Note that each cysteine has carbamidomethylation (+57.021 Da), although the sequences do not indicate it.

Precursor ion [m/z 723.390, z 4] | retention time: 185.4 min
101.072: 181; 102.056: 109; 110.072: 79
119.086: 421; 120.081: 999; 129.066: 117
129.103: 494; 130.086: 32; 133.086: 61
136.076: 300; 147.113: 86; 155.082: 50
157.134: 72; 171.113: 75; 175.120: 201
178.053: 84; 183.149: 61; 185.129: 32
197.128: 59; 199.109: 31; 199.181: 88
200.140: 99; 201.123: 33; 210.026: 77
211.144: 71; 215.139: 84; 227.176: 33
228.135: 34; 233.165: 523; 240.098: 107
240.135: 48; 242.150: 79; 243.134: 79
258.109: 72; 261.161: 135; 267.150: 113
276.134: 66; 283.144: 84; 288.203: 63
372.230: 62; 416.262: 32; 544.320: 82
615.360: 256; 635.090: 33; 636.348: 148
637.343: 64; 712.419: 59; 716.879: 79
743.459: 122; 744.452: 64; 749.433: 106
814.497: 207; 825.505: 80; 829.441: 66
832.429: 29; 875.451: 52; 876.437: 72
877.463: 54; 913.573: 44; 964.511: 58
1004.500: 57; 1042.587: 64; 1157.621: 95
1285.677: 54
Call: FIEQEKAKLEQLFQDEVAKAQQLR at M+1 (long shot, 30%); or FIEQ[Deamidated]EKAKLEQLFQDEVAKAQQLR (long shot, 30%); or FIEQEKAKLEQ[Deamidated]LFQDEVAKAQQLR (long shot, 25%)
From protein: Plectin (PLEC, Q15149); Position in protein: 2645-2668; Taxon: Homo sapiens
Peak labels (first sequence):
101.072: 181 "immonium Q"; 102.056: 109 "immonium E"; 110.072: 79 "unknown"
119.086: 421 "unknown"; 120.081: 999 "immonium F"; 129.066: 117 "unknown"
129.103: 494 "unknown"; 130.086: 32 "unknown"; 133.086: 61 "unknown"
136.076: 300 "unknown"; 147.113: 86 "unknown"; 155.082: 50 "unknown"
157.134: 72 "unknown"; 171.113: 75 "int(VA)"; 175.120: 201 "y1"
178.053: 84 "unknown"; 183.149: 61 "unknown"; 185.129: 32 "unknown"
197.128: 59 "unknown"; 199.109: 31 "unknown"; 199.181: 88 "unknown"
200.140: 99 "int(KA)"; 201.123: 33 "unknown"; 210.026: 77 "unknown"
211.144: 71 "unknown"; 215.139: 84 "int(IE-CO)"; 227.176: 33 "unknown"
228.135: 34 "unknown"; 233.165: 523 "a2"; 240.098: 107 "int(EQ-H2O)"
240.135: 48 "unknown"; 242.150: 79 "int(QL)"; 243.134: 79 "int(IE)"
258.109: 72 "int(EQ)"; 261.161: 135 "b2"; 267.150: 113 "unknown"
276.134: 66 "int(FQ)"; 283.144: 84 "unknown"; 288.203: 63 "y2"
372.230: 62 "y6++"; 416.262: 32 "y3"; 544.320: 82 "y4"
615.360: 256 "y5"; 635.090: 33 "unknown"; 636.348: 148 "unknown"
637.343: 64 "unknown"; 712.419: 59 "unknown"; 716.879: 79 "y12++"
743.459: 122 "y6"; 744.452: 64 "unknown"; 749.433: 106 "unknown"
814.497: 207 "y7"; 825.505: 80 "unknown"; 829.441: 66 "unknown"
832.429: 29 "unknown"; 875.451: 52 "unknown"; 876.437: 72 "unknown"
877.463: 54 "unknown"; 913.573: 44 "y8"; 964.511: 58 "unknown"
1004.500: 57 "unknown"; 1042.587: 64 "y9"; 1157.621: 95 "y10"
1285.677: 54 "y11"

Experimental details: The sample was taken from Homo sapiens. Conditions of this sample: material: peripheral blood mononuclear cells; treatment: untreated control; extract: nuclear proteins; method: Q Exactive LC-MS/MS. Protease used: trypsin. How were the ions fragmented? By HCD.